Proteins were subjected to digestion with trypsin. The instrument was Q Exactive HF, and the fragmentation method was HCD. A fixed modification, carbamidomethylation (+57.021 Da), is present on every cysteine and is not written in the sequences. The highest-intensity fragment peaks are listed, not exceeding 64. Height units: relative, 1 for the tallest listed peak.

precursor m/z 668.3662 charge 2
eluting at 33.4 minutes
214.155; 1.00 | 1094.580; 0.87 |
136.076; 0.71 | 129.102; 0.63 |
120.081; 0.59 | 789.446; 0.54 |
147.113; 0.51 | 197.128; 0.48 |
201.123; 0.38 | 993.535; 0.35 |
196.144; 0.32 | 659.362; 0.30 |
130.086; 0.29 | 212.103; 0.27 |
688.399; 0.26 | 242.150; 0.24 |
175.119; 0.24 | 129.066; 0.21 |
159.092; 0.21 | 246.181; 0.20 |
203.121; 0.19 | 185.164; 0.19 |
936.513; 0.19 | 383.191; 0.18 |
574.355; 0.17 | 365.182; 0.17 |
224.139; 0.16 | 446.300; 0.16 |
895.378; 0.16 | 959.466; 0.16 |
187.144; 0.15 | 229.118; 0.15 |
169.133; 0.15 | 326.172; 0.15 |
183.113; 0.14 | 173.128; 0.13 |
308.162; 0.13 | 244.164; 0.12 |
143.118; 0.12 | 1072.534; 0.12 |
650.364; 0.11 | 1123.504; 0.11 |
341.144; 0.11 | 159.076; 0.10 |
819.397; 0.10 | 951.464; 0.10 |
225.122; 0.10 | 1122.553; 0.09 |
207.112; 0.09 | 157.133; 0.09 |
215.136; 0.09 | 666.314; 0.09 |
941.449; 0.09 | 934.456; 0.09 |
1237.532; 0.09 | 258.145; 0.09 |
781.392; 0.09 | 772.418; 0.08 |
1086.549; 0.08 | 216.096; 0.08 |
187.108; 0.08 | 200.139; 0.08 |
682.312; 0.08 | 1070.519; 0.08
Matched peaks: 214.16 [a2+]; 1094.58 [y11+]; 129.10 [y1-H2O+]; 120.08 [Imm-F]; 789.45 [y8+]; 147.11 [y1+]; 201.12 [SI internal]; 993.54 [y10+]; 659.36 [prec-H2O++]; 130.09 [y1-NH3+]; 688.40 [y7+]; 242.15 [b2+]; 129.07 [GA internal]; 246.18 [y2+]; 936.51 [y9+]; 383.19 [b4-NH3+]; 574.36 [y6+]; 224.14 [b2-H2O+]; 446.30 [y4+]; 959.47 [b10-H2O+]; 326.17 [b3-NH3+]; 183.11 [SI-H2O internal]; 173.13 [SI-CO internal]; 1072.53 [b11-H2O+]; 159.08 [TG internal]; 819.40 [b8+]; 225.12 [b2-NH3+]; 772.42 [y8-NH3+]; 216.10 [TN internal]
Peptide: QITGFTNGASIVK
Match confidence: 0.99
Modified residues: none; Molecular formula: C59H98N16O19; Precursor error: -1.2 ppm; Intensity explained: 61%; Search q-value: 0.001; Observed mass: 1334.718 Da; Residues the ladder does not order: Q1-I2, S10-I11